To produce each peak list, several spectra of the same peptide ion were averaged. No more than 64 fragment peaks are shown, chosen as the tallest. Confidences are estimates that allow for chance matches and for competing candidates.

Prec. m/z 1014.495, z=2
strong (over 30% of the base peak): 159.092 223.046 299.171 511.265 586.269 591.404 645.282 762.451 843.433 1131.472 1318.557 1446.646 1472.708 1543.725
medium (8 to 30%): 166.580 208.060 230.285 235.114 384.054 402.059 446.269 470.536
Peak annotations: 159.092: W immonium, 299.171: internal QGL, 446.269: y4, 843.433: y7, 1472.708: y13, 1543.725: y14
Assignment: IAWNASDEQGLSYFSALR
Estimated probability: 60%
Also possible: none of these [40%]

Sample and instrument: Species of origin: Escherichia coli. Fragmentation technique: HCD.